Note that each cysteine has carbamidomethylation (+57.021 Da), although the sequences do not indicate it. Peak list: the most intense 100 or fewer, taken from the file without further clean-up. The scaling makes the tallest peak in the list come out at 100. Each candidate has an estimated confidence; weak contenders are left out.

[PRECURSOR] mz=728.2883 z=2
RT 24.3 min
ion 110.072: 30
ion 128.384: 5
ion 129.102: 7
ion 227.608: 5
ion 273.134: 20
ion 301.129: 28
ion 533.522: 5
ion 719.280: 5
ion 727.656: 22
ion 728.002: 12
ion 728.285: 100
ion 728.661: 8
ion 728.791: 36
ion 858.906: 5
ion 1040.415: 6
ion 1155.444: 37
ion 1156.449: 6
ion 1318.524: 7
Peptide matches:
#1 HYDCGESGNNFR	probable, 90%
Monoisotopic mass: 1454.5633 Da; Precursor error: -0.9 ppm; Bonds covered: 3 of 11; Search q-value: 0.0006; Precursor neutral mass: 1454.562 Da; Order not fixed by the main ion series: C4-R12
Ion assignments: 110.072 is Imm-H, 273.134 is a2, 301.129 is b2, 719.280 is precursor-H2O 2+, 728.285 is precursor 2+, 728.791 is precursor 2+ iso1, 1040.415 is y9, 1155.444 is y10, 1156.449 is y10 iso1, 1318.524 is y11

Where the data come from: Derived from Homo sapiens. Conditions of this sample: strain: HEK293T; material: cells; genotype: FLAG-KAP1 overexpression. The peptides result from digestion with trypsin. Spectra were recorded on Q Exactive using HCD fragmentation.